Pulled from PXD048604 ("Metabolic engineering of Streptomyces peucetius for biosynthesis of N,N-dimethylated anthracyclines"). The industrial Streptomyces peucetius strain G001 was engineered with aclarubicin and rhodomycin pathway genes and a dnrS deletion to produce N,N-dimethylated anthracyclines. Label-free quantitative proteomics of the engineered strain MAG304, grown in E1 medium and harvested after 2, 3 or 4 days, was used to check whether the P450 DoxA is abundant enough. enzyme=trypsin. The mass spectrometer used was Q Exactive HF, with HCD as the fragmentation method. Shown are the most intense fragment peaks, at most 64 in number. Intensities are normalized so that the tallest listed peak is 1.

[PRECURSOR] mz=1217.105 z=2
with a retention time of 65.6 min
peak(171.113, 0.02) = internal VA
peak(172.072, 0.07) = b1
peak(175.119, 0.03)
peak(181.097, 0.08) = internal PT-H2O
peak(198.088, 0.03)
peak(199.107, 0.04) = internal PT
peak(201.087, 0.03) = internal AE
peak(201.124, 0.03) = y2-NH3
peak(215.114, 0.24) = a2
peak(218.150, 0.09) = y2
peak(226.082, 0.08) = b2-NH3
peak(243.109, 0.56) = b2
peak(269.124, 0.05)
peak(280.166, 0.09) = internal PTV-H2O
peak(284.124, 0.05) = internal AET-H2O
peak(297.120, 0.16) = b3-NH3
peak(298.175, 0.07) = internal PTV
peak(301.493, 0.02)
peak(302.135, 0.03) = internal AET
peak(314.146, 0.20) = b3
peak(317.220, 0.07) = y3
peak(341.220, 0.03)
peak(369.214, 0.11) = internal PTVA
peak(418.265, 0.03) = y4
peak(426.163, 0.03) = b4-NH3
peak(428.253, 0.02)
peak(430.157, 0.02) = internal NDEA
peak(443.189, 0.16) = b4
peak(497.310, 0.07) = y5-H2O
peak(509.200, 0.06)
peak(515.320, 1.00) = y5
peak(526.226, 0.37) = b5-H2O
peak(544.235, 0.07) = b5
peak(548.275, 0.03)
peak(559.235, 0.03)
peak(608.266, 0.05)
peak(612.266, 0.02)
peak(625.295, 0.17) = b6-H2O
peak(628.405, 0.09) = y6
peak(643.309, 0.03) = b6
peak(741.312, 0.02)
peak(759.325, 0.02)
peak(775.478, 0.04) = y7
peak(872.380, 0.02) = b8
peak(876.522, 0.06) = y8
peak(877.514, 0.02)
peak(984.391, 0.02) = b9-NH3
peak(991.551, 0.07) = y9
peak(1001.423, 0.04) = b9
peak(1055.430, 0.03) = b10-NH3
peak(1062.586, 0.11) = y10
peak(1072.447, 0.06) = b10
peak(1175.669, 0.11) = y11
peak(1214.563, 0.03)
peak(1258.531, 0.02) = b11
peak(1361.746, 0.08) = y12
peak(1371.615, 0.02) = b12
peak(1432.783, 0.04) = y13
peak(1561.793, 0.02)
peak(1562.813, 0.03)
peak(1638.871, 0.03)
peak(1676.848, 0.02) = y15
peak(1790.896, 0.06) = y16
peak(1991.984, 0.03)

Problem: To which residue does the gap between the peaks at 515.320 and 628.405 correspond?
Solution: Peak-to-peak difference 113.085; matches leucine or isoleucine (L/I), residue mass 113.084.

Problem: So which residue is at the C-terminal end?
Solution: Residue: lysine (K).

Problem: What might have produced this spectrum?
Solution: (+57.02)-NAAETVNDEAWLADTFIPTVAK
Assignment confidence: 85%

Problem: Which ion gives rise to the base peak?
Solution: Ion: y5. m/z: 515.320. Corresponds to the last 5 residues (PTVAK), charge 1+.

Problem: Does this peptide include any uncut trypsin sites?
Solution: Count: 0.